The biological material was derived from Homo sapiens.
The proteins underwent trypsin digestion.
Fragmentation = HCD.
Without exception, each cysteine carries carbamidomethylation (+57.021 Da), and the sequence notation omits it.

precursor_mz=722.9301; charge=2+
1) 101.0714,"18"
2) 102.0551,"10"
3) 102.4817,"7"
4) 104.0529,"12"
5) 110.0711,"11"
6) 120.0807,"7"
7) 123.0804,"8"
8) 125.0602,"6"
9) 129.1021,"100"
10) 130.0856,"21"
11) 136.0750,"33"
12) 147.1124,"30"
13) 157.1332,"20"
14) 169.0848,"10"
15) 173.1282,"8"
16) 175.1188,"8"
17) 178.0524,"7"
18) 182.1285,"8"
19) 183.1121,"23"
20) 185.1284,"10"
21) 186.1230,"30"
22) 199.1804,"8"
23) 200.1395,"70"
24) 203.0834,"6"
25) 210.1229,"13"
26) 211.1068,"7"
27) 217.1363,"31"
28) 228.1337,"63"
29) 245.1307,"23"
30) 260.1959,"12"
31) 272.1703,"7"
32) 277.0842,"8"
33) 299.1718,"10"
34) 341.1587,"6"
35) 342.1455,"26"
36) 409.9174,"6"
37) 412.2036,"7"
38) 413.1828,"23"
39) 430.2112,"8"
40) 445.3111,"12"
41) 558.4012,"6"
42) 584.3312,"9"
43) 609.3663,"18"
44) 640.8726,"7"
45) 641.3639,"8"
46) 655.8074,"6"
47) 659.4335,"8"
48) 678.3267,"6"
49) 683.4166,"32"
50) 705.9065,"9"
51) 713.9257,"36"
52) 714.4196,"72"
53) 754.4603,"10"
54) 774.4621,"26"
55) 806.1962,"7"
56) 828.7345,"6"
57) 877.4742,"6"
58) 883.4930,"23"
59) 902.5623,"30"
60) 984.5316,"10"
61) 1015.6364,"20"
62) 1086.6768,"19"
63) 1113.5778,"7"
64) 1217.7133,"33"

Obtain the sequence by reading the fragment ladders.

A precursor at m/z 722.9301 with charge 2+ means a neutral mass of 1443.846 Da.

We read the y series from the C-terminus, starting from water plus a proton (19.018):
y1 147.1124: +128.0946 = K
y2 260.1959: +113.0835 = L/I
y4 445.3111: +185.1152 = possibly G + K
y5 558.4012: +113.0901 = L/I
y6 659.4335: +101.0323 = T
y7 774.4621: +115.0286 = D
y8 902.5623: +128.1002 = K
y9 1015.6364: +113.0741 = L/I
y10 1086.6768: +71.0404 = A
y11 1217.7133: +131.0365 = M
From: last y ion; to: whole peptide (MH+); difference: 227.14 = possibly A + R, or L/I + N, or Q + V

Start at 1.007 (a proton) and follow the b series from the N-terminus:
b2 228.1337: +227.1264 = possibly A + R, or L/I + N, or Q + V
b4 430.2112: +202.0775 = possibly A + M, or D + S, or T + T

Combined: [227.1264]MALKDTL[185.1152]LK. These steps give only the mass of each gap. Leu and Ile weigh the same, so both are written L.

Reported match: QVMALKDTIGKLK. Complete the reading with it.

QV weighs 227.127, for the gap of 227.1264.
GK weighs 185.116, for the gap of 185.1152.
Its calculated mass is 1443.848 Da, and the precursor gives 1443.846.

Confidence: secure
Fragment assignments: 129.1021 -> y1-H2O | 714.4196 -> p-NH3++ | 200.1395 -> a2 | 228.1337 -> b2 | 713.9257 -> p-H2O++ | 1217.7133 -> y11 | 147.1124 -> y1 | 902.5623 -> y8 | 186.1230 -> internal GK | 342.1455 -> b3-NH3 | 774.4621 -> y7 | 413.1828 -> b4-NH3 | 130.0856 -> y1-NH3 | 157.1332 -> internal AL-CO | 1015.6364 -> y9 | 1086.6768 -> y10 | 101.0714 -> a1 | 609.3663 -> y11++ | 210.1229 -> b2-H2O | 445.3111 -> y4 | 104.0529 -> immonium M | 260.1959 -> y2 | 185.1284 -> internal AL | 584.3312 -> b11-H2O++ | 659.4335 -> y6 | 430.2112 -> b4 | 641.3639 -> b12-NH3++ | 412.2036 -> b4-H2O | 640.8726 -> b12-H2O++ | 211.1068 -> b2-NH3 | 558.4012 -> y5 | 341.1587 -> b3-H2O | 203.0834 -> internal MA